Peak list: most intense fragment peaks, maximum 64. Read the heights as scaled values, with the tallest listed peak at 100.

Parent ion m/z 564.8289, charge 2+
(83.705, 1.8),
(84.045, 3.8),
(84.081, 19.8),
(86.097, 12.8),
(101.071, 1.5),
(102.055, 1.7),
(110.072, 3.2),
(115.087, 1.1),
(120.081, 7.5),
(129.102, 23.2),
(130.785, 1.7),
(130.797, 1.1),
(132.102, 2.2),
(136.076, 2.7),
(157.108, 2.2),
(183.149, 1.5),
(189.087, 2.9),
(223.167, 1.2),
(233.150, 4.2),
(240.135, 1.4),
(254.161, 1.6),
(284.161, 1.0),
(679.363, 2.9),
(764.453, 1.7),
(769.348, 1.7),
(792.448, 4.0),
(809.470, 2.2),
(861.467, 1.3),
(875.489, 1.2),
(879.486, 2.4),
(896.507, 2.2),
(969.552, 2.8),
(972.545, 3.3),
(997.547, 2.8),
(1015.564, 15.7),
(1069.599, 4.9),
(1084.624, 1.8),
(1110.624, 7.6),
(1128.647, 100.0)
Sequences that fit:
  RPRAGASISTL (0.99)
PTMs: none
Precursor mass error: +1.9 ppm
Bond coverage: 5 of 10
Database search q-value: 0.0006
Neutral mass: 1127.643 Da
Stretches of unproven order: R3-I8
Annotated peaks: 86.097: immonium L/I; 132.102: y1; 233.150: y2; 254.161: b2; 679.363: b7-NH3; 792.448: b8-NH3; 809.470: b8; 875.489: y9; 879.486: b9-NH3; 896.507: b9; 969.552: a10; 972.545: y10; 997.547: b10; 1128.647: parent

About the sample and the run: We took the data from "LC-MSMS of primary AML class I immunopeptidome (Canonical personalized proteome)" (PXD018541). In terms of species, the sample is from Homo sapiens. Sample details: material: leukemic blasts; clinical group: acute myeloid leukemia; extract: MHC class I peptides. Was there a digestion step? No, the peptides were measured without protease treatment. Note that the instrument was Q Exactive HF.